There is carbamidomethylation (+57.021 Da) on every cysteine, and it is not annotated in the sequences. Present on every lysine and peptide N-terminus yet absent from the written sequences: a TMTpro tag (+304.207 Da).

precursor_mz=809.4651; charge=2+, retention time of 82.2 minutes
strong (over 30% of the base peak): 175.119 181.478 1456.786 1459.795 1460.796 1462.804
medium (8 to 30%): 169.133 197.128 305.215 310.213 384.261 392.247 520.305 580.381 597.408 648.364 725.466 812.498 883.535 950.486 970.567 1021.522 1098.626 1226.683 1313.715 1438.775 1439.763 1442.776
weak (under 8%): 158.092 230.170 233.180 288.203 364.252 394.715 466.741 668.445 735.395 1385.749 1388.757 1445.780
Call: SQQSASGAPVLLR
ID confidence: 99%
Not ruled out: none
Modifications: only the fixed ones | Chemical formula: C63[13C]7H121N19[15N]2O22 | Calculated monoisotopic mass: 1616.9171 Da | Error: -0.9 ppm | Share of listed intensity explained: 49% | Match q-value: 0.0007 | Protein's organism: Mus musculus | Termini: one end was not made by the enzyme
Peak identities: y1 = 175.119; b8 = 1021.522; y10 = 970.567; y5 = 597.408; b1 = 392.247; PV internal = 197.128; PVL internal = 310.213; y9 = 883.535; y12 = 1226.683; tag ion = 305.215; b7 = 950.486; y11 = 1098.626; b3 = 648.364; y5-NH3 = 580.381; b2 = 520.305; y3-NH3 = 384.261; y7 = 725.466; PV-CO internal = 169.133; y8 = 812.498; a1 = 364.252; b4 = 735.395; y1-NH3 = 158.092; y2 = 288.203; y6 = 668.445

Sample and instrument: Organisms in this study: Homo sapiens and Mus musculus. Sample details: run type: fraction series; material: hippocampus; tmt channels: wild type and Crbn knockout mice (4 each); fraction: 10. The digest was prepared with trypsin. Precursors were fragmented using HCD; instrument: Orbitrap Eclipse.